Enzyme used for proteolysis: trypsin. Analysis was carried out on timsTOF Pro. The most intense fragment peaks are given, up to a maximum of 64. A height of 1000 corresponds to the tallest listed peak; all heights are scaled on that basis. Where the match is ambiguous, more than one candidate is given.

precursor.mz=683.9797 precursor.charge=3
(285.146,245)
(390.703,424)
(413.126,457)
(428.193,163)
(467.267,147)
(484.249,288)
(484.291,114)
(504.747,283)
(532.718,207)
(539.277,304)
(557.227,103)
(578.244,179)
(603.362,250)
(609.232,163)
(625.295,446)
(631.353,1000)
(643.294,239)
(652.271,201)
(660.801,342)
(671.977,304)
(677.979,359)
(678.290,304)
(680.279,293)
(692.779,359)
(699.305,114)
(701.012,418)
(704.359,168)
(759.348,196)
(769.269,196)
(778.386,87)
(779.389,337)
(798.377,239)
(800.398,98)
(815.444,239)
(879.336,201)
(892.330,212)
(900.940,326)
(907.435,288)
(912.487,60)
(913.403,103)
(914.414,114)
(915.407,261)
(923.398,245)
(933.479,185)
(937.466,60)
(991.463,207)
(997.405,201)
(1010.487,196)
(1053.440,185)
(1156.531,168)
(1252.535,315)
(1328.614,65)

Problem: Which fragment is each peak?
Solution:
b4-17	467.267
b4	484.291
b8^2+	504.747
y5	539.277
a5	603.362
b5	631.353
parent-18^3+	677.979
parent-17^3+	678.290
y6	699.305
b6	778.386
y7	798.377
b7	907.435
y8	913.403
y8 isotope	914.414
b8-17	991.463
b10	1252.535

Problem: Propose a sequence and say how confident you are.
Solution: VRVEFM(+15.99)ETEDVC(+57.02)SFASK
Posterior probability: 99%
Alternative assignments: none